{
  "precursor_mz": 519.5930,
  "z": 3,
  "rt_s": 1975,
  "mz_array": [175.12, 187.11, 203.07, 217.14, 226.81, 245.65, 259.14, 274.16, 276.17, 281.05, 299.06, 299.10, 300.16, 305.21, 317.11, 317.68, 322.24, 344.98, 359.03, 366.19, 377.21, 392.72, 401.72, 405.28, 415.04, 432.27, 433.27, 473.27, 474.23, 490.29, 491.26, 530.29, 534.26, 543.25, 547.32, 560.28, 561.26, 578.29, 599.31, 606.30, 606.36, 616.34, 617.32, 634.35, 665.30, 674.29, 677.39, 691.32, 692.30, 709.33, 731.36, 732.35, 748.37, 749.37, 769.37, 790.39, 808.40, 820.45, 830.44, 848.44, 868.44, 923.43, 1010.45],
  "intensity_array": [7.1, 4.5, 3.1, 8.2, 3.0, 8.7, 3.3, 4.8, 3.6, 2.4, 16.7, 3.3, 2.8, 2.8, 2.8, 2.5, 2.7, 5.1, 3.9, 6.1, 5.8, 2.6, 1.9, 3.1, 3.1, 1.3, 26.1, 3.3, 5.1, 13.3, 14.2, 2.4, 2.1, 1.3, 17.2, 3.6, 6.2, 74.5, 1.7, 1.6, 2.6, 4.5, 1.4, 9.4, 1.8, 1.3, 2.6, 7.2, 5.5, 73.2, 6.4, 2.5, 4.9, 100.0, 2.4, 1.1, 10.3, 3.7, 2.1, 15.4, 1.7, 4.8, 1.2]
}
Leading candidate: [TMTpro]-QGGSDVMSNTTR
Assignment confidence: 99%
Molecular formula: C55[13C]7H106N18[15N]2O24S
Monoisotopic mass: 1555.7585 Da
Precursor mass error: -0.9 ppm
Matched intensity: 81%
Backbone bonds with an ion: 11 of 11
Peak annotations:
175.12	y1
203.07	internal-SD
259.14	y2-NH3
276.17	y2
305.21	cleaved tag
317.11	internal-GGSD
377.21	y3
405.28	a1
433.27	b1
473.27	b2-NH3
474.23	y4-NH3
490.29	b2
491.26	y4
530.29	b3-NH3
547.32	b3
560.28	y5-H2O
561.26	y5-NH3
578.29	y5
616.34	b4-H2O
617.32	b4-NH3
634.35	b4
691.32	y6-H2O
692.30	y6-NH3
709.33	y6
731.36	b5-H2O
732.35	b5-NH3
749.37	b5
790.39	y7-H2O
808.40	y7
820.45	a6
830.44	b6-H2O
848.44	b6
923.43	y8
1010.45	y9

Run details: The proteins were cleaved with trypsin. Which instrument? Orbitrap Fusion Lumos.